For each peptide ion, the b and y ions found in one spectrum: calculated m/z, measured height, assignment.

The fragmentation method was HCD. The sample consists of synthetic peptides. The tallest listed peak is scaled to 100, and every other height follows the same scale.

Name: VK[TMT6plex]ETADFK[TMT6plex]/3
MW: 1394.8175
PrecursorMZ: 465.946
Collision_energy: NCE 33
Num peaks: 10
229.170 6 b2 2+
376.276 100 y1
457.334 39 b2
523.344 69 y2
586.376 39 b3
638.371 85 y3
648.882 15 y7 2+
687.424 12 b4
709.408 45 y4
810.456 7 y5

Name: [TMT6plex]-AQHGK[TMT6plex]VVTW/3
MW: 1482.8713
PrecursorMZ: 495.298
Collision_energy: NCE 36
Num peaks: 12
205.097 26 y1
283.666 67 b3 2+
301.207 16 b1
306.145 29 y2
312.177 84 b4 2+
429.266 100 b2
490.806 73 b5 2+
540.340 59 b6 2+
566.325 12 b3
589.874 26 b7 2+
861.540 4 y5
918.561 10 y6

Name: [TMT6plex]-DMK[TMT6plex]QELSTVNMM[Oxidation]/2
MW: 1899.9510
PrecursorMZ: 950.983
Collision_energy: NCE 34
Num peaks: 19
166.053 40 y1
297.094 27 y2
345.197 37 b1
411.137 8 y3
476.238 9 b2
602.344 50 b6 2+
645.860 75 b7 2+
696.384 76 b8 2+
745.918 34 b9 2+
802.940 100 b10 2+
833.496 9 b3
868.460 13 b11 2+
961.554 10 b4
1090.597 19 b5
1203.681 9 b6
1290.713 10 b7
1391.760 5 b8
1490.829 3 b9
1604.872 4 b10

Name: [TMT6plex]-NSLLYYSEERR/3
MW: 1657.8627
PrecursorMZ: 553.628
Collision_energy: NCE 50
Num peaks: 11
166.114 9 y2 2+
175.119 48 y1
230.635 3 y3 2+
331.220 2 y2
344.213 37 b1
431.245 100 b2
460.263 1 y3
544.329 46 b3
657.413 15 b4
676.337 1 y5
820.477 1 b5